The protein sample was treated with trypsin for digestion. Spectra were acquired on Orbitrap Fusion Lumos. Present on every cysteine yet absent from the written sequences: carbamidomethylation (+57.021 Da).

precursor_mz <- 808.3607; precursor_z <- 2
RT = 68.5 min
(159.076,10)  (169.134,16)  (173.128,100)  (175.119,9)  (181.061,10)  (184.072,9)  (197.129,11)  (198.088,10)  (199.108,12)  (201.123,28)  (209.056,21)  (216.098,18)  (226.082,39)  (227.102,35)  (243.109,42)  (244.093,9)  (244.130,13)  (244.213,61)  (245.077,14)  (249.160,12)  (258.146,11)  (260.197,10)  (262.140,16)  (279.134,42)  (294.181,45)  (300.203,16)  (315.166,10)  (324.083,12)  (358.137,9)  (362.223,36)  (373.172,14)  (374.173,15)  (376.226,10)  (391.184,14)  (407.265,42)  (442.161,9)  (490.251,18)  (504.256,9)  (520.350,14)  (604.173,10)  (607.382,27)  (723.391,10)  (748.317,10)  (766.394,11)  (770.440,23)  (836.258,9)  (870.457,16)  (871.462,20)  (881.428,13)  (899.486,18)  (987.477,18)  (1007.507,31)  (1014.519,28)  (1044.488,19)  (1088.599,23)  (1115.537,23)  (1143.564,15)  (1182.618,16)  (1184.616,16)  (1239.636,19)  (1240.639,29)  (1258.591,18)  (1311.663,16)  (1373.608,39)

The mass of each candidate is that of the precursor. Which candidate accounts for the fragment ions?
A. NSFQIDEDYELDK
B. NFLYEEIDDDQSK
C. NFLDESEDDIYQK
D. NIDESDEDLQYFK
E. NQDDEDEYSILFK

E

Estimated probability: 99%
Explained peaks: b2-NH3 at 226.082 | b2 at 243.109 | y2 at 294.181 | b3 at 358.137 | y3 at 407.265 | y4 at 520.350 | y5 at 607.382 | y6 at 770.440 | y7 at 899.486 | y8 at 1014.519 | y9 at 1143.564 | y10 at 1258.591 | y11 at 1373.608